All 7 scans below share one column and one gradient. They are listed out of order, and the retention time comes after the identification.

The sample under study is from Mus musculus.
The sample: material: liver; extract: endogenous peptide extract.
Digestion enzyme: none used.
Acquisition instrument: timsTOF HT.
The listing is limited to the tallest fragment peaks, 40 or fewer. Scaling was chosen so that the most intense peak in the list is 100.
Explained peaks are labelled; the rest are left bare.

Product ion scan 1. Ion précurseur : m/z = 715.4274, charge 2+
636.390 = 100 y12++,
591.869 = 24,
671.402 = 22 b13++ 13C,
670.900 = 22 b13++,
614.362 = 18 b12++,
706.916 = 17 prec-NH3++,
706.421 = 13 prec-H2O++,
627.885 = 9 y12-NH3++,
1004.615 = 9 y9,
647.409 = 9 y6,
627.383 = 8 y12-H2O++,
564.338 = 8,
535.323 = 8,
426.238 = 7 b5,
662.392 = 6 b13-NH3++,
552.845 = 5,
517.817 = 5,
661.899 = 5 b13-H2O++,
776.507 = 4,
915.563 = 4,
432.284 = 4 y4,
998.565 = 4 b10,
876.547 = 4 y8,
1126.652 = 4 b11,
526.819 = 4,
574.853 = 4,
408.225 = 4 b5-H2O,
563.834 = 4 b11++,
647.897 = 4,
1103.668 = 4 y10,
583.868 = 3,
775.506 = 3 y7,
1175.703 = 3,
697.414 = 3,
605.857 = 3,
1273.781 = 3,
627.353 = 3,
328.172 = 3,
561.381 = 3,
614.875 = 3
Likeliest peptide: SAPAVQTKSKKTLA [confident]
RT (min): 6.3

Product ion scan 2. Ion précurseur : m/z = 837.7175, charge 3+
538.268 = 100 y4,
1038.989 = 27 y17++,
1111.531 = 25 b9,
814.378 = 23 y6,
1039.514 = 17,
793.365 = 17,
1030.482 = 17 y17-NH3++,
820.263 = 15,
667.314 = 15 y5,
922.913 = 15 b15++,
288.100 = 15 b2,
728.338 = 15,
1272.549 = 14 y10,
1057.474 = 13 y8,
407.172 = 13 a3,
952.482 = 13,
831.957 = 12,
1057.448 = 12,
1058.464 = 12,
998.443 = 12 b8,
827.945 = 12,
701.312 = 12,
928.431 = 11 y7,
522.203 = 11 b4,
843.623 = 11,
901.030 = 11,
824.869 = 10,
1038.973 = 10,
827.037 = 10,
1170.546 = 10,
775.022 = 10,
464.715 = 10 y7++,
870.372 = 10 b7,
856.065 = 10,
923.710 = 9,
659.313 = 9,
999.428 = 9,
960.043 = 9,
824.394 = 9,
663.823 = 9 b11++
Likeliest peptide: (ac)-MNFSGKYQLQSQENFEPFM(ox)K [confident]
RT (min): 38.2

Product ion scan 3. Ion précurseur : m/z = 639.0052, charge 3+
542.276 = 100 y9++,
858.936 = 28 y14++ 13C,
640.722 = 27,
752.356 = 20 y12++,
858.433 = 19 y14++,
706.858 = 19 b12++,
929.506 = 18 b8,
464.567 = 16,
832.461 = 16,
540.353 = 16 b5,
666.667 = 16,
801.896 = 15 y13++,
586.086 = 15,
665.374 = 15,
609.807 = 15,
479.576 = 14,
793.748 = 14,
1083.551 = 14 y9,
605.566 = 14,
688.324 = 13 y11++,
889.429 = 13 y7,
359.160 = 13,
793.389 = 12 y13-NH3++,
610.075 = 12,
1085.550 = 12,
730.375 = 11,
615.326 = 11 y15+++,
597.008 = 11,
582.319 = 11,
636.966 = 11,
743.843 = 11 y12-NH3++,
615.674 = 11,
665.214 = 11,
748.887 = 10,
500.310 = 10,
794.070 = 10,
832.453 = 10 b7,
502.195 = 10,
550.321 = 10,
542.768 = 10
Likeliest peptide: AKLVQYEPPQEEKRAE [confident]
RT (min): 12.3

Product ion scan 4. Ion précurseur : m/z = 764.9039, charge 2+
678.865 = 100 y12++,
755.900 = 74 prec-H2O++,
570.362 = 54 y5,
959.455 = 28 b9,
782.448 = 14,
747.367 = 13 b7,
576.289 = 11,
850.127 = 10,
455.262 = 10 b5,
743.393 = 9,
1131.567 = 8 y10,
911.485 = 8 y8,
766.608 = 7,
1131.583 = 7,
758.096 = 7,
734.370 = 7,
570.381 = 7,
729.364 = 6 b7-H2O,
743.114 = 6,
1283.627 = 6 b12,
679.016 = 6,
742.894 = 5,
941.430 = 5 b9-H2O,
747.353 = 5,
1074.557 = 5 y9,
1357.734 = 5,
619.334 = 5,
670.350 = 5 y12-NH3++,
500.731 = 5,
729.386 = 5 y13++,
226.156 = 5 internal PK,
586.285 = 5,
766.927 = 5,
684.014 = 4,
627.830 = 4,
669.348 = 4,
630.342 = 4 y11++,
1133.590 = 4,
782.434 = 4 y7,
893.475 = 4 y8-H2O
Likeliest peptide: ATPKGYEPDPNIVK [confident]
RT (min): 16.6

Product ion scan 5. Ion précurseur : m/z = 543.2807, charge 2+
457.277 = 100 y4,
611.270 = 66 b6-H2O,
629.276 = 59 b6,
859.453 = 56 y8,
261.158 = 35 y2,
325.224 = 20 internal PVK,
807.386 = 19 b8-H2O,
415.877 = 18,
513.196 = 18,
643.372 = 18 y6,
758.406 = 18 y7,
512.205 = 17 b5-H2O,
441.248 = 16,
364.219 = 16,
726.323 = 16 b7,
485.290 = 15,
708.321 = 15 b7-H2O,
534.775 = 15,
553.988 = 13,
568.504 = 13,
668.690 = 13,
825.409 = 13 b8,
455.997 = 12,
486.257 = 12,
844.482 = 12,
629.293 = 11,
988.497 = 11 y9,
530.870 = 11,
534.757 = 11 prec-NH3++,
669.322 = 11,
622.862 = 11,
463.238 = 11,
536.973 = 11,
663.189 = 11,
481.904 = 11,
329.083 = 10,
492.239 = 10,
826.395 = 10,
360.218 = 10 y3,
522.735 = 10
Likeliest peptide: PETDSVPVKN [confident]
RT (min): 8.9

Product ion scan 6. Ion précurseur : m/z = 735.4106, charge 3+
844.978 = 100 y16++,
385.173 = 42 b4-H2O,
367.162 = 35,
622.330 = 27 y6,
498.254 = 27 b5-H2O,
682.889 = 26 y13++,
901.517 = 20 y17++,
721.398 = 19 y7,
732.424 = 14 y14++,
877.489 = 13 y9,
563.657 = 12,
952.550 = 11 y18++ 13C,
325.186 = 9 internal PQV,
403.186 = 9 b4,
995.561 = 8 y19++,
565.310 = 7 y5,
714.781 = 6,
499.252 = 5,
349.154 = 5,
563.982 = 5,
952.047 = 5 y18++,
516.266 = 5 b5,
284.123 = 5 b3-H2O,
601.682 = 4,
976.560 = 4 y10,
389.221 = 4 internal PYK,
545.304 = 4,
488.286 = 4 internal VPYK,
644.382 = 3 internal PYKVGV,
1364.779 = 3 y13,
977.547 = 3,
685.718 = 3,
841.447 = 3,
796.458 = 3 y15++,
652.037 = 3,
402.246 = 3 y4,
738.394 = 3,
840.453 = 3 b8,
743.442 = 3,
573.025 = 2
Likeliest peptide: (ac)-ATSTLPQVPYKVGVVGYGRLG [confident]
RT (min): 41.7

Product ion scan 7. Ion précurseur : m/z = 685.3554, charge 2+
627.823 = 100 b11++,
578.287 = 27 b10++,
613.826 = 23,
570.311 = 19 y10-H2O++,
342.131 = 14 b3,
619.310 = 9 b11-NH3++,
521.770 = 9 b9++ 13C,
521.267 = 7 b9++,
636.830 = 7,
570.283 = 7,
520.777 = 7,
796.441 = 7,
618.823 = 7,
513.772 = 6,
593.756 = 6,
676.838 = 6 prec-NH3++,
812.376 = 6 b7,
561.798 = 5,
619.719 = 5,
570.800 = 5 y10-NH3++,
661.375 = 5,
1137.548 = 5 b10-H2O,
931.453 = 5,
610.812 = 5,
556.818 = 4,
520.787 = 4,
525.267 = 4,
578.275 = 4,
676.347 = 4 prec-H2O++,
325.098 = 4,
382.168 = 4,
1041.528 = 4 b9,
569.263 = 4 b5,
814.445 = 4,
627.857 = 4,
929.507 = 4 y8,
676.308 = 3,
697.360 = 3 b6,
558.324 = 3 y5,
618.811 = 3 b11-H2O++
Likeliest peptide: DPEVQKDTKNVP [fairly confident]
RT (min): 9.1